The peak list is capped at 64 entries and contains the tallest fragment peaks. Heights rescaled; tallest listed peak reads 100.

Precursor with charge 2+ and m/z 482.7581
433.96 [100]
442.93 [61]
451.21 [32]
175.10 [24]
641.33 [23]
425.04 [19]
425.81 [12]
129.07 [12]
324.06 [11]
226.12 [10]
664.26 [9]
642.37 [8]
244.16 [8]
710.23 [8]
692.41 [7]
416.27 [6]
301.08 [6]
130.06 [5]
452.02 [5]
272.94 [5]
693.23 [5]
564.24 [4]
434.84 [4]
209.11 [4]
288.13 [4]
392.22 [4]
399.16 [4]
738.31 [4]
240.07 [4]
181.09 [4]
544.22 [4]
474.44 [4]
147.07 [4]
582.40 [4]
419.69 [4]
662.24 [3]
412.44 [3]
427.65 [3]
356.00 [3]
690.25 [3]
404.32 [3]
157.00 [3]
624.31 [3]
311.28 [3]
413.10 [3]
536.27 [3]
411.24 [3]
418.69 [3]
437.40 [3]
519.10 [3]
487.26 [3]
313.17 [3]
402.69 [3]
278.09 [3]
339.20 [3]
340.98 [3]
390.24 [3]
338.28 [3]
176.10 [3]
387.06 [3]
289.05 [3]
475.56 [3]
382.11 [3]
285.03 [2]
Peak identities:
| m/z | ion |
|---|---|
| 175.10 | y1 +R |
| 416.27 | y3 +IK |
| 487.26 | y4 +A |
| 641.33 | y6 +PG |
| 324.06 | b2 +RS[+79.9663] |
| 662.24 | b6 |
| 226.12 | b2-H3PO4 |
| 451.21 | b5-H3PO4 |
| 564.24 | b6-H3PO4 |
| 692.41 | b7-H3PO4 |
| 129.07 | a1 |
| 433.96 | p-H3PO4²⁺ |
| 452.02 | b5-H3PO4 13C |
| 642.37 | y6 13C |
Interpretation: RS[+79.9663]PGAIKR (prob. 99%)
Mods: phosphorylation on S2
Chemical formula: C37H70N15O13P
Calculated mass: 963.5015 Da
Error: +0.1 ppm
Matched intensity: 48%
Cleavages seen: 5 of 7
Protein match: SH3-containing GRB2-like protein 3-interacting protein 1 (Sgip1, P0DJJ3)
Neutral mass: 963.502 Da
Order not fixed by the main ion series: R1-S2, P3-G4

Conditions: This one is from Rattus norvegicus. Sample conditions: strain: Sprague Dawley; material: ventral tegmental area tissue; extract: RIPA lysate, SDS-PAGE in-gel trypsin digest. Spectra from Orbitrap Fusion Lumos. Expect fragment mass errors of up to 0.5 m/z.